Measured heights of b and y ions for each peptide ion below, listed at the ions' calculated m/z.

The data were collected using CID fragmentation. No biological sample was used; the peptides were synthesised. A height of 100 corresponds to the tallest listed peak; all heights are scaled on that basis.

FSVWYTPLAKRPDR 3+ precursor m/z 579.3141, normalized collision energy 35
175.119/1.6 <y1>|194.103/0.1 <y3++>|235.108/3.5 <b2>|272.154/0.5 <y4++>|290.146/0.1 <y2>|334.176/2.3 <b3>|336.201/0.2 <y5++>|371.720/0.3 <y6++>|387.199/0.6 <y3>|428.262/0.2 <y7++>|
476.788/6.8 <y8++>|520.255/6.5 <b4>|527.312/13.3 <y9++>|543.300/0.8 <y4>|597.321/0.2 <b10++>|608.844/71.9 <y10++>|671.395/0.4 <y5>|675.372/0.3 <b11++>|683.319/1.6 <b5>|701.883/100.0 <y11++>|
742.432/3.3 <y6>|751.417/30.2 <y12++>|781.412/4.6 <b13++>|784.366/0.5 <b6>|794.933/10.7 <y13++>|855.516/0.2 <y7>|881.419/0.2 <b7>|952.569/0.1 <y8>|994.503/0.1 <b8>|1053.616/0.1 <y9>|
1193.635/0.1 <b10>

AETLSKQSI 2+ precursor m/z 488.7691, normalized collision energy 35
201.087/44.8 <b2>|219.134/38.3 <y2>|238.147/0.1 <y4++>|302.135/28.6 <b3>|338.205/0.3 <y6++>|347.193/12.4 <y3>|379.706/40.2 <b7++>|388.729/28.2 <y7++>|415.219/35.4 <b4>|423.222/42.5 <b8++>|
453.251/2.6 <y8++>|475.287/28.9 <y4>|502.251/9.3 <b5>|562.320/74.9 <y5>|630.346/17.5 <b6>|675.404/33.6 <y6>|758.404/69.4 <b7>|776.451/100.0 <y7>|845.436/45.7 <b8>

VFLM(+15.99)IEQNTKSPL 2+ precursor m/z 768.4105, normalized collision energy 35
229.155/19.6 <y2>|247.144/0.7 <b2>|316.187/14.2 <y3>|360.228/1.7 <b3>|394.219/0.1 <y7++>|444.282/5.8 <y4>|458.740/0.1 <y8++>|507.264/2.9 <b4>|515.282/0.1 <y9++>|545.329/3.5 <y5>|
588.800/0.8 <y10++>|610.821/1.9 <b10++>|620.348/4.2 <b5>|645.342/16.7 <y11++>|654.337/13.0 <b11++>|659.372/4.7 <y6>|702.863/8.7 <b12++>|718.876/0.6 <y12++>|749.390/4.7 <b6>|787.431/3.1 <y7>|
877.449/4.5 <b7>|916.473/5.5 <y8>|991.492/4.7 <b8>|1029.557/4.3 <y9>|1092.539/11.4 <b9>|1176.593/4.1 <y10>|1220.634/35.1 <b10>|1289.677/7.6 <y11>|1307.666/100.0 <b11>

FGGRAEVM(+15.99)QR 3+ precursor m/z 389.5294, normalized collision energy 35
152.092/0.1 <y2++>|175.119/0.6 <y1>|205.097/3.4 <b2>|209.614/0.2 <b4++>|225.610/0.6 <y3++>|245.132/0.1 <b5++>|262.119/0.4 <b3>|275.144/1.9 <y4++>|303.178/1.8 <y2>|309.653/1.7 <b6++>|
339.666/0.1 <y5++>|359.188/2.1 <b7++>|375.184/0.2 <y6++>|418.220/0.2 <b4>|432.705/0.8 <b8++>|450.213/6.2 <y3>|453.235/0.4 <y7++>|481.745/31.8 <y8++>|489.257/0.2 <b5>|496.735/0.3 <b9++>|
510.256/100.0 <y9++>|549.281/1.6 <y4>|618.299/1.6 <b6>|678.324/0.1 <y5>|717.368/0.7 <b7>|749.361/0.1 <y6>|864.403/0.1 <b8>

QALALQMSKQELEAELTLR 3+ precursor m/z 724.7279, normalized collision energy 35
195.129/0.4 <y3++>|288.203/31.6 <y2>|313.187/5.9 <b3>|316.192/2.4 <y5++>|384.224/6.6 <b4>|389.251/39.3 <y3>|416.232/3.8 <y7++>|486.271/7.6 <b9++>|497.308/4.4 <b5>|502.335/40.1 <y4>|
537.295/7.1 <y9++>|550.300/7.6 <b10++>|601.325/8.1 <y10++>|614.821/42.1 <b11++>|625.367/8.2 <b6>|631.377/54.9 <y5>|665.372/10.1 <y11++>|671.363/100.0 <b12++>|702.414/68.3 <y6>|735.885/9.4 <b13++>|
756.407/6.7 <b7>|771.403/53.1 <b14++>|774.409/5.7 <y13++>|831.457/48.9 <y7>|835.925/60.6 <b15++>|838.438/10.2 <y14++>|843.439/6.4 <b8>|892.467/51.1 <b16++>|894.980/13.9 <y15++>|930.498/20.6 <y16++>|
942.990/55.4 <b17++>|944.541/15.1 <y8>|971.534/14.7 <b9>|999.532/10.4 <b18++>|1022.559/2.5 <y18++>|1073.584/3.2 <y9>|1228.635/3.1 <b11>|1329.737/0.8 <y11>|1341.719/2.6 <b12>

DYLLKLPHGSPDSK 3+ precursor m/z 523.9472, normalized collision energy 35
147.113/0.2 <y1>|175.090/0.2 <y3++>|234.145/45.4 <y2>|267.132/0.4 <y5++>|279.098/19.7 <b2>|317.184/0.7 <b5++>|349.172/0.5 <y3>|364.172/6.8 <y7++>|392.182/17.2 <b3>|412.698/3.5 <y8++>|
422.252/0.4 <b7++>|446.225/2.5 <y4>|469.241/9.4 <y9++>|490.782/19.1 <b8++>|505.266/18.6 <b4>|533.257/10.0 <y5>|533.288/10.0 <y10++>|562.809/6.1 <b10++>|589.830/30.0 <y11++>|590.278/39.9 <y6>|
611.335/5.4 <b11++>|633.361/4.5 <b5>|646.372/39.4 <y12++>|668.848/100.0 <b12++>|712.364/4.3 <b13++>|727.337/2.5 <y7>|746.445/6.4 <b6>|824.390/8.4 <y8>|843.497/1.6 <b7>|937.474/2.5 <y9>|
980.556/1.8 <b8>|1037.578/0.8 <b9>|1065.569/0.2 <y10>|1124.610/0.3 <b10>|1178.653/0.3 <y11>

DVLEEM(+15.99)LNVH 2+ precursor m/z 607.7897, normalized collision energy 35
215.103/11.1 <b2>|255.145/3.9 <y2>|315.157/0.2 <y5++>|328.187/10.1 <b3>|369.188/14.7 <y3>|379.679/1.0 <y6++>|444.200/1.1 <y7++>|457.229/9.9 <b4>|482.272/12.3 <y4>|500.742/100.0 <y8++>|
550.276/2.5 <y9++>|586.272/8.4 <b5>|629.308/13.4 <y5>|733.307/7.2 <b6>|758.350/37.4 <y6>|846.391/15.8 <b7>|887.393/38.6 <y7>|960.434/3.4 <b8>|1000.477/19.3 <y8>|1059.503/4.4 <b9>|
1099.545/0.1 <y9>

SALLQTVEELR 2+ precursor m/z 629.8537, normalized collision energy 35
272.160/40.5 <b3>|288.203/15.9 <y2>|323.182/0.3 <y5++>|373.706/0.1 <y6++>|385.245/36.7 <b4>|417.246/25.8 <y3>|437.735/3.7 <y7++>|494.277/9.9 <y8++>|513.303/23.6 <b5>|546.288/65.8 <y4>|
550.819/48.2 <y9++>|586.338/1.6 <y10++>|614.351/15.0 <b6>|645.357/33.1 <y5>|713.419/17.9 <b7>|746.404/86.6 <y6>|842.462/9.1 <b8>|874.463/100.0 <y7>|971.504/10.4 <b9>|987.547/37.8 <y8>|
1084.589/16.3 <b10>|1100.631/4.8 <y9>|1171.668/0.1 <y10>

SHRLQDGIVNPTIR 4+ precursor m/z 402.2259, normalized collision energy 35
165.433/0.1 <b4+++>|175.119/2.6 <y1>|191.103/0.4 <b3++>|195.129/0.7 <y3++>|208.119/0.6 <b5+++>|225.098/3.6 <b2>|243.655/27.7 <y4++>|246.461/0.4 <b6+++>|247.645/0.6 <b4++>|288.203/8.3 <y2>|
300.677/6.9 <y5++>|303.163/0.7 <b8+++>|311.675/3.9 <b5++>|336.186/12.7 <b9+++>|350.211/1.7 <y6++>|369.188/5.1 <b6++>|374.200/20.9 <b10+++>|381.199/5.0 <b3>|389.251/22.8 <y3>|397.699/0.1 <b7++>|
406.551/0.9 <b11+++>|406.753/0.9 <y7++>|435.264/0.4 <y8++>|440.234/26.7 <b12+++>|454.241/100.0 <b8++>|477.928/0.8 <b13+++>|486.303/31.4 <y4>|492.777/1.2 <y9++>|494.283/1.3 <b4>|503.775/57.7 <b9++>|
506.955/0.6 <y13+++>|560.797/33.7 <b10++>|600.346/1.9 <y5>|609.323/0.3 <b11++>|613.349/0.2 <y11++>|622.342/0.4 <b5>|691.399/0.3 <y12++>|699.415/0.1 <y6>|716.389/0.1 <b13++>|737.369/1.0 <b6>|
794.390/1.5 <b7>|812.499/0.1 <y7>|907.474/2.1 <b8>|1006.543/0.1 <b9>

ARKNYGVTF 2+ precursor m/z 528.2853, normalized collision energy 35
166.086/10.5 <y1>|228.146/10.6 <b2>|267.134/33.3 <y2>|317.177/0.9 <b5++>|356.240/2.2 <b3>|366.202/0.5 <y3>|395.222/15.0 <b7++>|423.224/12.4 <y4>|445.746/100.0 <b8++>|470.283/5.4 <b4>|
492.767/5.0 <y8++>|586.287/1.4 <y5>|633.347/6.2 <b5>|690.368/6.0 <b6>|700.330/0.9 <y6>|789.437/57.5 <b7>|828.425/36.2 <y7>|890.484/3.0 <b8>

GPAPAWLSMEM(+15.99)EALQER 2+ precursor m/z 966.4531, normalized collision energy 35
304.162/3.1 <y2>|323.171/0.3 <b4>|394.208/3.3 <b5>|432.220/13.0 <y3>|511.235/0.7 <y8++>|545.304/14.0 <y4>|576.755/0.3 <y9++>|580.288/9.7 <b6>|616.341/11.3 <y5>|620.271/0.6 <y10++>|
693.372/20.9 <b7>|745.384/9.2 <y6>|769.853/6.0 <y12++>|780.404/4.8 <b8>|805.371/0.4 <y13++>|853.897/100.0 <y14++>|889.416/10.1 <y15++>|892.419/13.8 <y7>|911.444/5.9 <b9>|937.942/3.7 <y16++>|
1021.462/18.9 <y8>|1040.487/5.3 <b10>|1152.502/17.2 <y9>|1187.522/2.5 <b11>|1239.534/71.4 <y10>|1316.565/4.8 <b12>|1352.618/35.0 <y11>|1387.602/6.5 <b13>|1500.686/9.3 <b14>|1538.698/12.7 <y12>|
1609.735/2.5 <y13>|1628.745/5.0 <b15>|1706.788/3.7 <y14>|1757.787/4.1 <b16>|1777.825/2.3 <y15>

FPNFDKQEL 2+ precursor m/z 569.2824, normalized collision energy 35
245.128/12.7 <b2>|259.153/0.2 <y4++>|261.145/2.8 <y2>|316.666/0.2 <y5++>|359.171/9.1 <b3>|375.184/1.0 <b6++>|389.203/3.5 <y3>|390.200/1.2 <y6++>|439.214/4.4 <b7++>|447.222/9.4 <y7++>|
495.748/100.0 <y8++>|503.735/65.8 <b8++>|506.240/8.0 <b4>|517.298/9.2 <y4>|621.267/17.6 <b5>|632.325/22.9 <y5>|749.362/16.2 <b6>|779.393/19.1 <y6>|877.420/16.8 <b7>|893.436/35.5 <y7>|
990.489/6.0 <y8>|1006.463/8.7 <b8>

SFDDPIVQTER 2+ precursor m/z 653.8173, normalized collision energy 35
235.108/16.6 <b2>|304.162/5.7 <y2>|350.135/13.9 <b3>|373.214/0.1 <y6++>|405.209/28.8 <y3>|421.740/10.4 <y7++>|465.162/41.2 <b4>|479.254/5.0 <y8++>|533.268/56.7 <y4>|536.767/7.1 <y9++>|
562.214/3.7 <b5>|610.301/3.1 <y10++>|632.336/31.5 <y5>|675.298/18.5 <b6>|745.420/7.9 <y6>|774.367/35.0 <b7>|842.473/100.0 <y7>|902.425/18.2 <b8>|957.500/25.3 <y8>|1003.473/4.6 <b9>|
1072.527/47.1 <y9>|1132.516/3.4 <b10>

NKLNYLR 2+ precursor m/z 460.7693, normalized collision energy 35
175.119/3.2 <y1>|243.145/14.8 <b2>|288.203/2.5 <y2>|356.229/16.8 <b3>|373.713/0.2 <b6++>|403.748/20.8 <y6++>|451.266/9.9 <y3>|470.272/1.3 <b4>|565.309/54.3 <y4>|633.336/1.5 <b5>|
678.393/100.0 <y5>|746.420/3.4 <b6>|806.488/0.5 <y6>